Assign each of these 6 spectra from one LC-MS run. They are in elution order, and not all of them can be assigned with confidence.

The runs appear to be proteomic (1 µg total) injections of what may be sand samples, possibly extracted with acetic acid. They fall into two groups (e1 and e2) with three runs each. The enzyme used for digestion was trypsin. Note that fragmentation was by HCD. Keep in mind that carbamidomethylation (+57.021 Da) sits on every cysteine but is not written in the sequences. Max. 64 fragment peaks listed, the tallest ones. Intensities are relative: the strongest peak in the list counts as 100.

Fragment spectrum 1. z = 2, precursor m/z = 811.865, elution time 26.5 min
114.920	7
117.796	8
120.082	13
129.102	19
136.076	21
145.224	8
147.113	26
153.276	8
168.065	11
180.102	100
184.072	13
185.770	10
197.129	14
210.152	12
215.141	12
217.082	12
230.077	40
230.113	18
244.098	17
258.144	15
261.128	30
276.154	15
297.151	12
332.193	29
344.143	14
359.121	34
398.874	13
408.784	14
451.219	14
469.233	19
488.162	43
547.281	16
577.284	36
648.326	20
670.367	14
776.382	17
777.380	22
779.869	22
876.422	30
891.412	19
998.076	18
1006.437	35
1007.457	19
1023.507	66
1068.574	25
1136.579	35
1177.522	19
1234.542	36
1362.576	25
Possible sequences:
#1 LM[Oxidation]QDLDDAQSDVEK (prob. 99%)
Theoretical neutral mass: 1621.7141 Da
Fragment ions:
114.920	7	none
117.796	8	none
120.082	13	none
129.102	19	y1-18
136.076	21	none
145.224	8	none
147.113	26	y1
153.276	8	none
168.065	11	none
180.102	100	none
184.072	13	none
185.770	10	none
197.129	14	b2-64
210.152	12	none
215.141	12	none
217.082	12	none
230.077	40	none
230.113	18	none
244.098	17	none
258.144	15	y2-18
261.128	30	b2
276.154	15	y2
297.151	12	none
332.193	29	none
344.143	14	none
359.121	34	none
398.874	13	none
408.784	14	none
451.219	14	none
469.233	19	none
488.162	43	none
547.281	16	none
577.284	36	y5
648.326	20	none
670.367	14	none
776.382	17	y7
777.380	22	none
779.869	22	prec-64^2+
876.422	30	none
891.412	19	y8
998.076	18	none
1006.437	35	y9
1007.457	19	none
1023.507	66	none
1068.574	25	none
1136.579	35	none
1177.522	19	none
1234.542	36	y11
1362.576	25	none
Likely also present: NDEELFNNTSQANK, charge 2, m/z 812.37; its peaks: 230.077 b2, 332.193 y3, 359.121 b3, 488.162 b4, 547.281 y5, 876.422 y8, 1136.579 y10

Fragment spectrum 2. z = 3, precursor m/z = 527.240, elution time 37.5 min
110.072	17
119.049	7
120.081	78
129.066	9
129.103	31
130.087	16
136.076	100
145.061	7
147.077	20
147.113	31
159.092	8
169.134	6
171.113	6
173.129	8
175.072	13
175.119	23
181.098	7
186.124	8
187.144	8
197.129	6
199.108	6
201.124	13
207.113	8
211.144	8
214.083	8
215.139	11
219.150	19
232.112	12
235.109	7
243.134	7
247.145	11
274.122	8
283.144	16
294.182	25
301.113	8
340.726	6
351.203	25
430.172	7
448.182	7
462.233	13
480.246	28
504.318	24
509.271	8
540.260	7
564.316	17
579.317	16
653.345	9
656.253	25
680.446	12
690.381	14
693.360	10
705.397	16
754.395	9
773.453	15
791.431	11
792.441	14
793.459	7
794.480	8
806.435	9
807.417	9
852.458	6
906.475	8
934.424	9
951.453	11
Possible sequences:
#1 SSGSFYGSNNVEGFK (prob. 99%)
Theoretical neutral mass: 1578.6951 Da
Fragment ions:
110.072	17	none
119.049	7	none
120.081	78	imm(F)
129.066	9	none
129.103	31	y1-18
130.087	16	y1-17
136.076	100	imm(Y)
145.061	7	internal SG
147.077	20	a2
147.113	31	y1
159.092	8	none
169.134	6	none
171.113	6	none
173.129	8	none
175.072	13	b2
175.119	23	none
181.098	7	none
186.124	8	none
187.144	8	none
197.129	6	none
199.108	6	none
201.124	13	none
207.113	8	internal SF-28
211.144	8	none
214.083	8	b3-18
215.139	11	none
219.150	19	none
232.112	12	y4-17^2+
235.109	7	internal SF
243.134	7	none
247.145	11	none
274.122	8	none
283.144	16	none
294.182	25	y2
301.113	8	b4-18
340.726	6	none
351.203	25	y3
430.172	7	none
448.182	7	b5-18
462.233	13	y4-18
480.246	28	y4
504.318	24	none
509.271	8	none
540.260	7	none
564.316	17	none
579.317	16	y5
653.345	9	none
656.253	25	none
680.446	12	none
690.381	14	none
693.360	10	y6
705.397	16	none
754.395	9	none
773.453	15	none
791.431	11	none
792.441	14	none
793.459	7	none
794.480	8	none
806.435	9	none
807.417	9	none
852.458	6	none
906.475	8	none
934.424	9	y9-17
951.453	11	y9

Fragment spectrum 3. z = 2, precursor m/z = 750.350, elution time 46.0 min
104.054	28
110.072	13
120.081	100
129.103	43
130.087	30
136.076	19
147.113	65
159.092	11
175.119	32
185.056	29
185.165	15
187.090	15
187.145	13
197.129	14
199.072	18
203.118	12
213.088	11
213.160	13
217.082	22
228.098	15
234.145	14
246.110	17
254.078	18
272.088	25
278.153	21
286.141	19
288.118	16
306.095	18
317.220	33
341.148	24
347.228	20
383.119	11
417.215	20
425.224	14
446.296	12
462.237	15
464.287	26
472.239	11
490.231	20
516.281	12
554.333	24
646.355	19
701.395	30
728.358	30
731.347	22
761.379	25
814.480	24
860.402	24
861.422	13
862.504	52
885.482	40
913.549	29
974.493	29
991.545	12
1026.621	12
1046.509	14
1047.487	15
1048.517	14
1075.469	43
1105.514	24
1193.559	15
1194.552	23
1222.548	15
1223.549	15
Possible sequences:
#1 RVEEVDMSEFMK (prob. 90%)
Theoretical neutral mass: 1498.6796 Da
Fragment ions:
104.054	28	imm(M)
110.072	13	none
120.081	100	imm(F)
129.103	43	y1-18
130.087	30	y1-17
136.076	19	none
147.113	65	y1
159.092	11	none
175.119	32	none
185.056	29	none
185.165	15	none
187.090	15	none
187.145	13	none
197.129	14	none
199.072	18	none
203.118	12	none
213.088	11	none
213.160	13	none
217.082	22	none
228.098	15	none
234.145	14	none
246.110	17	none
254.078	18	none
272.088	25	none
278.153	21	y2
286.141	19	none
288.118	16	none
306.095	18	none
317.220	33	none
341.148	24	none
347.228	20	none
383.119	11	none
417.215	20	none
425.224	14	y3
446.296	12	none
462.237	15	none
464.287	26	none
472.239	11	none
490.231	20	none
516.281	12	none
554.333	24	none
646.355	19	none
701.395	30	none
728.358	30	b6
731.347	22	none
761.379	25	none
814.480	24	none
860.402	24	none
861.422	13	none
862.504	52	none
885.482	40	none
913.549	29	none
974.493	29	none
991.545	12	none
1026.621	12	none
1046.509	14	none
1047.487	15	none
1048.517	14	none
1075.469	43	b9
1105.514	24	none
1193.559	15	none
1194.552	23	a10
1222.548	15	b10
1223.549	15	b10 isotope

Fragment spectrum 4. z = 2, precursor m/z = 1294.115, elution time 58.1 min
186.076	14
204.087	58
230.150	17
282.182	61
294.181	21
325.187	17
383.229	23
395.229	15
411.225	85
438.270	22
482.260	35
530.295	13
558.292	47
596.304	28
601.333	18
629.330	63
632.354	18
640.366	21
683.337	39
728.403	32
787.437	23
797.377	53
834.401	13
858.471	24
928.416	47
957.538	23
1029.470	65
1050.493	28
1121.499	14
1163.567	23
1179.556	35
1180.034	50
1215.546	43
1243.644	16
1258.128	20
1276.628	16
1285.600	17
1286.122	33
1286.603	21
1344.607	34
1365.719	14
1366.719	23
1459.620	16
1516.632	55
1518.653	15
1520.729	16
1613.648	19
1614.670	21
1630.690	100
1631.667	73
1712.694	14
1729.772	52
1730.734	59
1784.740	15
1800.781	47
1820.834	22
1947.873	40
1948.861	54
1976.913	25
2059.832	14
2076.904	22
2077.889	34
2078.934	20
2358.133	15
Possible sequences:
#1 TKPALEFAVNGDEWTMNSNSTFK (prob. 99%)
Theoretical neutral mass: 2586.2061 Da
Fragment ions:
186.076	14	none
204.087	58	none
230.150	17	b2
282.182	61	internal PAL
294.181	21	y2
325.187	17	none
383.229	23	none
395.229	15	y3
411.225	85	internal PALE
438.270	22	none
482.260	35	y4
530.295	13	none
558.292	47	internal PALEF
596.304	28	y5
601.333	18	none
629.330	63	internal PALEFA
632.354	18	none
640.366	21	b6
683.337	39	y6
728.403	32	none
787.437	23	b7
797.377	53	y7
834.401	13	none
858.471	24	b8
928.416	47	y8
957.538	23	b9
1029.470	65	y9
1050.493	28	none
1121.499	14	none
1163.567	23	none
1179.556	35	y21^2+
1180.034	50	none
1215.546	43	y10
1243.644	16	b12
1258.128	20	none
1276.628	16	none
1285.600	17	prec-17^2+
1286.122	33	none
1286.603	21	none
1344.607	34	y11
1365.719	14	none
1366.719	23	none
1459.620	16	y12
1516.632	55	y13
1518.653	15	none
1520.729	16	none
1613.648	19	y14-17
1614.670	21	none
1630.690	100	y14
1631.667	73	none
1712.694	14	none
1729.772	52	y15
1730.734	59	none
1784.740	15	none
1800.781	47	y16
1820.834	22	none
1947.873	40	y17
1948.861	54	y17 isotope
1976.913	25	none
2059.832	14	none
2076.904	22	y18
2077.889	34	none
2078.934	20	none
2358.133	15	none

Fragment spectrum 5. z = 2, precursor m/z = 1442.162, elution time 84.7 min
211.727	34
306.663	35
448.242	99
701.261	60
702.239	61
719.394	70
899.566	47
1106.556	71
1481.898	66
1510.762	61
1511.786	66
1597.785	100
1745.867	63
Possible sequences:
#1 EMTNNEFATTFSGSFLSNWTAVSDVK (prob. 60%)
Fragment ions:
211.727	34	none
306.663	35	none
448.242	99	y4
701.261	60	b6-18
702.239	61	b6-17
719.394	70	y7
899.566	47	none
1106.556	71	y10
1481.898	66	none
1510.762	61	y14
1511.786	66	none
1597.785	100	y15
1745.867	63	none

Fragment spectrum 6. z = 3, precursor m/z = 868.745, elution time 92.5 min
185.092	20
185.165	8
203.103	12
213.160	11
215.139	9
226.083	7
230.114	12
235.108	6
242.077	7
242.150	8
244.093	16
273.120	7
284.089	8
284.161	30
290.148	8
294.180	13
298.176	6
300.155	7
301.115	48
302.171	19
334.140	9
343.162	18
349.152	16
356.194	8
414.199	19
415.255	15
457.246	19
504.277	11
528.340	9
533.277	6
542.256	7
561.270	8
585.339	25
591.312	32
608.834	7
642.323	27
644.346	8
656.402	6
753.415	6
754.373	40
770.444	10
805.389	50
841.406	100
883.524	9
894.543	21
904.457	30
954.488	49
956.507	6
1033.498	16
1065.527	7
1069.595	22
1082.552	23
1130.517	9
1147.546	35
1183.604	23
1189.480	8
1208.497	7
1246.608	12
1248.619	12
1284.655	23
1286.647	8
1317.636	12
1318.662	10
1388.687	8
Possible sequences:
#1 NGELFDDWETLTTQLSYSTLDR (prob. 99%)
Theoretical neutral mass: 2603.2027 Da
Fragment ions:
185.092	20	none
185.165	8	none
203.103	12	none
213.160	11	none
215.139	9	none
226.083	7	none
230.114	12	none
235.108	6	none
242.077	7	none
242.150	8	none
244.093	16	none
273.120	7	a3
284.089	8	b3-17
284.161	30	none
290.148	8	y2
294.180	13	none
298.176	6	none
300.155	7	internal GEL
301.115	48	b3
302.171	19	none
334.140	9	none
343.162	18	none
349.152	16	none
356.194	8	none
414.199	19	b4
415.255	15	none
457.246	19	none
504.277	11	y4
528.340	9	none
533.277	6	a5
542.256	7	none
561.270	8	b5
585.339	25	none
591.312	32	y5
608.834	7	none
642.323	27	none
644.346	8	none
656.402	6	none
753.415	6	none
754.373	40	y6
770.444	10	none
805.389	50	none
841.406	100	y7
883.524	9	none
894.543	21	none
904.457	30	none
954.488	49	y8
956.507	6	none
1033.498	16	none
1065.527	7	y9-17
1069.595	22	none
1082.552	23	y9
1130.517	9	none
1147.546	35	none
1183.604	23	y10
1189.480	8	b10-18
1208.497	7	none
1246.608	12	none
1248.619	12	none
1284.655	23	y11
1286.647	8	none
1317.636	12	none
1318.662	10	none
1388.687	8	none
Likely also present: TTVLLQNIADFAAVNEVYGQYFK, charge 3, m/z 868.79; its peaks: 203.103 b2, 294.180 y2, 302.171 b3, 415.255 b4, 457.246 y3, 528.340 b5, 642.323 y5, 656.402 b6, 770.444 b7, 805.389 y6, 883.524 b8, 904.457 y7, 1033.498 y8, 1069.595 b10, 1147.546 y9, 1246.608 y10, 1388.687 y12